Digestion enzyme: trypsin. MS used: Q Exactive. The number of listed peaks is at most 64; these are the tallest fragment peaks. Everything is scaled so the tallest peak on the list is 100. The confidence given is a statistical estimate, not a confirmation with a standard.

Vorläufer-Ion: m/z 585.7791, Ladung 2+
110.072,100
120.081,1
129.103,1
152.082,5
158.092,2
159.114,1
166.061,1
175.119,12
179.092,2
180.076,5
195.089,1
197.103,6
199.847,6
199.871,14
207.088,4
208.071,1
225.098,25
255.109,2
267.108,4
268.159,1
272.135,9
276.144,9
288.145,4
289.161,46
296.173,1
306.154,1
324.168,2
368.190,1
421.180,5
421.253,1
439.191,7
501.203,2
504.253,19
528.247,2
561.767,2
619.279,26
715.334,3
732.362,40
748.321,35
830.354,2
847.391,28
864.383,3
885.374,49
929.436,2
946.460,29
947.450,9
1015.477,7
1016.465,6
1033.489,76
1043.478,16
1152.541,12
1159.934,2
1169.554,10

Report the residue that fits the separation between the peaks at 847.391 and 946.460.
Observed 99.069, residue mass 99.068, matched to valine (V).

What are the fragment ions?
110.072: Imm-H
158.092: y1-NH3
175.119: y1
197.103: a2
207.088: b2-H2O
225.098: b2
272.135: y2-NH3
289.161: y2
296.173: a3
306.154: b3-H2O
324.168: b3
421.180: b4-H2O
439.191: b4
501.203: y4-NH3
619.279: y5
715.334: y6-NH3
732.362: y6
830.354: y7-NH3
847.391: y7
864.383: b8-H2O
929.436: y8-NH3
946.460: y8
1015.477: y9-H2O
1016.465: y9-NH3
1033.489: y9

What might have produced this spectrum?
HSVDLTNDNR
Match probability: 99%
Further peaks fit a co-eluting peptide: LGIHEDSQNR, 2+, precursor 584.79. Ions: b4 421.253, y4 504.253, y6 748.321, y7 885.374